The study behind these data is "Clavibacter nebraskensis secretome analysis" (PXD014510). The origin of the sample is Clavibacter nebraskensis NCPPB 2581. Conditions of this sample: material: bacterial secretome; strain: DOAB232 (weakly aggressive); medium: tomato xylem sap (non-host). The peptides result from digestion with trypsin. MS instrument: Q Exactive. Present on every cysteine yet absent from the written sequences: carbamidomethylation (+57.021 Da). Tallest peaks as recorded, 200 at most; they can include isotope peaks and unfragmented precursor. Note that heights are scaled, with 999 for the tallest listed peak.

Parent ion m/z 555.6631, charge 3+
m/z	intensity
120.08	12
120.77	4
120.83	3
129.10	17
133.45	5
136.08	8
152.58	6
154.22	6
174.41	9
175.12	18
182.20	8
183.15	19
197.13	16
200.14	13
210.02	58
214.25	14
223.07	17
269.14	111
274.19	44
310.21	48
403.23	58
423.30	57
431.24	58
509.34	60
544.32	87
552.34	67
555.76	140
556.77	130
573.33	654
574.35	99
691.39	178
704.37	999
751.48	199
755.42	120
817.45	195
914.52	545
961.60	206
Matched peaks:
175.12  y(1)+ +R
274.19  y(2)+ +V
403.23  y(3)+ +E
573.33  y(5)+ +AV
704.37  y(6)+ +M
817.45  y(7)+ +L
914.52  y(8)+ +P
200.14  b(2)+ +AK
509.34  b(5)+ +PVL
751.48  b(7)+ +LE
961.60  b(9)+ +PL
197.13  PV internal
552.34  PVLLE internal
Plausible peptides:
1. AKPVLLEPLMAVEVR, probability 99%
Modified residues: none
Molecular formula: C76H133N19O20S
Precursor error: -1.2 ppm
Matched intensity: 72%
Cleavages seen: 9 of 14
Neutral mass: 1663.967 Da